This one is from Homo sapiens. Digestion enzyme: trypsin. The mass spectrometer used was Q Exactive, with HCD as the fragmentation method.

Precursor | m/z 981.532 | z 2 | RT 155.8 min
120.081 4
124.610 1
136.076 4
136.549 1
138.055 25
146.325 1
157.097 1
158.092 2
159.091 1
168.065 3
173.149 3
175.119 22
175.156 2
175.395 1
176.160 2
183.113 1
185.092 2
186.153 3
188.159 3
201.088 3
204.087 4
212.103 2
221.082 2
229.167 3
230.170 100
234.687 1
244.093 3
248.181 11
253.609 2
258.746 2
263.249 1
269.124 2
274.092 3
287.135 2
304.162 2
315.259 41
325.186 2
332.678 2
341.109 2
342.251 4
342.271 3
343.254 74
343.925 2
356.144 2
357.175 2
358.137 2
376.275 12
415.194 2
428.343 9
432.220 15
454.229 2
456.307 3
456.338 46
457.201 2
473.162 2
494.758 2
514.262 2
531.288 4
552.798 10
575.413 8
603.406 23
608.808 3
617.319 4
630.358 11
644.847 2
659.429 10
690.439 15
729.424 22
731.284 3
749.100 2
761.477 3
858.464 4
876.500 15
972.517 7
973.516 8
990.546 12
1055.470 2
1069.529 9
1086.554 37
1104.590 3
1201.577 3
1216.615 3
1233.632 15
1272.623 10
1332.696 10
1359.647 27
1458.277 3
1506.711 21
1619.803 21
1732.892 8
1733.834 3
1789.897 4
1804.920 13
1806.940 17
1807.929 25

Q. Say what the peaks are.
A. 175.119 [y1 +R], 304.162 [y2 +E], 432.220 [y4 +GA], 531.288 [y5 +V], 630.358 [y6 +V], 729.424 [y7 +V], 858.464 [y8 +E], 972.517 [y9 +N], 1086.554 [y10 +N], 1201.577 [y11 +D], 1272.623 [y12 +A], 1359.647 [y13 +S], 1506.711 [y14 +F], 1619.803 [y15 +L], 343.254 [b1 +[TMT6plex]-L], 456.338 [b2 +L], 603.406 [b3 +F], 690.439 [b4 +S], 761.477 [b5 +A], 876.500 [b6 +D], 990.546 [b7 +N], 1104.590 [b8 +N], 1233.632 [b9 +E], 1332.696 [b10 +V], 158.092 [y1-NH3], 287.135 [y2-NH3], 415.194 [y4-NH3], 514.262 [y5-NH3], 1069.529 [y10-NH3], 973.516 [b7-NH3], 1216.615 [b9-NH3], 315.259 [a1], 428.343 [a2], 575.413 [a3], 157.097 [int. VG], 201.088 [int. AE], 244.093 [int. NE], 357.175 [int. VGAE], 358.137 [int. NNE], 457.201 [int. NNEV], 473.162 [int. DNNE], 120.081 [imm(F)], 230.170 [cleaved tag]

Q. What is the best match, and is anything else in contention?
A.
* [TMT6plex]-LLFSADNNEVVVGAER | near certain, 99%

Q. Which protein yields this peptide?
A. Delta-sarcoglycan (SGCD, Q92629), residues 147 to 162.

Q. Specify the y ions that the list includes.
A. y1, y2, y4, y5, y6, y7, y8, y9, y10, y11, y12, y13, y14 and y15.

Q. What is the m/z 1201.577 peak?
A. The ion observed at m/z 1201.577 is y11. It represents the last 11 residues (DNNEVVVGAER), charge 1+.

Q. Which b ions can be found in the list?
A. b1, b2, b3, b4, b5, b6, b7, b8, b9 and b10.